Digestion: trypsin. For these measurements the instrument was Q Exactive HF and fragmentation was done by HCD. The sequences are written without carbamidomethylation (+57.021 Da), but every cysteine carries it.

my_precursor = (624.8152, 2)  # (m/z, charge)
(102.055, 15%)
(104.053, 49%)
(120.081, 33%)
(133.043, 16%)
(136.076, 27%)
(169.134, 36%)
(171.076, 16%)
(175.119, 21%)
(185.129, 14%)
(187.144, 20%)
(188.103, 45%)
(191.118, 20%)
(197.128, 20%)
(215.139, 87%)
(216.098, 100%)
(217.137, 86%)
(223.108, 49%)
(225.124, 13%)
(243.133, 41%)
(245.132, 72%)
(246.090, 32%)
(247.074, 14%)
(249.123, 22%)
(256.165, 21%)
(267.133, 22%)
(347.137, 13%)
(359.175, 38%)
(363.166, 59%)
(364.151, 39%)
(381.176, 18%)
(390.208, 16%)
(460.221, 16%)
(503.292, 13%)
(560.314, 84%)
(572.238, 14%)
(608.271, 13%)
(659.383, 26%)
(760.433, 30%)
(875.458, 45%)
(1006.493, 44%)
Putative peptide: ELMDTVGLSQR
Match probability: 99%
PTMs: none | Chemical formula: C51H89N15O19S | Share of listed intensity explained: 37% | Cleavages seen: 8 of 10 | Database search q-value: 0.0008 | Measured neutral mass: 1247.616 Da | Residues whose order the peaks leave open: E1-L2, S9-Q10
Fragment matches:
a1 102.055
imm(M) 104.053
y1 175.119
a2 215.139
b2-H2O 225.124
b2 243.133
y3 390.208
y4 503.292
y5 560.314
b5-H2O 572.238
y6 659.383
y7 760.433
y8 875.458
y9 1006.493